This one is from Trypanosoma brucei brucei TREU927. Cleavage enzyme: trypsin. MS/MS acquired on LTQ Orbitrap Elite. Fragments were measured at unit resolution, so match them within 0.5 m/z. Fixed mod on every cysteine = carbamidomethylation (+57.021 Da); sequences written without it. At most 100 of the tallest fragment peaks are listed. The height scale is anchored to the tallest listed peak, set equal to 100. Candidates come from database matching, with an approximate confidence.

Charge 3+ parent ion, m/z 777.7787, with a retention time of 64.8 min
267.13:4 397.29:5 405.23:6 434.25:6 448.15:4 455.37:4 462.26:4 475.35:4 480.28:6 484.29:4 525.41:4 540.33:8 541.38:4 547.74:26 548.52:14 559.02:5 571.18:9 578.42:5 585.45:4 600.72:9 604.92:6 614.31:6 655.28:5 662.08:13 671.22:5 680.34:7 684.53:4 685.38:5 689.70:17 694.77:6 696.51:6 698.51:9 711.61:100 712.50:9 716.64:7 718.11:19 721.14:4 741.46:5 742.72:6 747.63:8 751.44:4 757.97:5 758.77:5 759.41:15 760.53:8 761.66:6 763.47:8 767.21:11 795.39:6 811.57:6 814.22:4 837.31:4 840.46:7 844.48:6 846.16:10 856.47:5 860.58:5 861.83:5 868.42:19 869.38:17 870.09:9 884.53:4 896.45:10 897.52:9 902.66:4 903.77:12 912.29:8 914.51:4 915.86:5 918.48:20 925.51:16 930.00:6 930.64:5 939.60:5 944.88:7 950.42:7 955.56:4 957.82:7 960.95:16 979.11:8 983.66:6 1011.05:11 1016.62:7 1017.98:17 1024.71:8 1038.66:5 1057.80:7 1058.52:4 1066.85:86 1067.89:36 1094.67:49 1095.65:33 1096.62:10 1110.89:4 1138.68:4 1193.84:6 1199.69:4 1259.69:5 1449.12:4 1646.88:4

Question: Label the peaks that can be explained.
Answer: 434.25 -> y4, 571.18 -> y5, 684.53 -> y6, 884.53 -> y8, 1094.67 -> y10, 547.74 -> y10^2, 1193.84 -> y11, 718.11 -> y13^2, 868.42 -> y16^2, 918.48 -> y17^2, 1017.98 -> y19^2, 1066.85 -> y20^2, 711.61 -> y20^3, 1138.68 -> b11, 578.42 -> b6-18, 1095.65 -> y10 M+1

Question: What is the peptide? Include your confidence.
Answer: AKPTVVGMLLQVPIAELHSATR (0.99)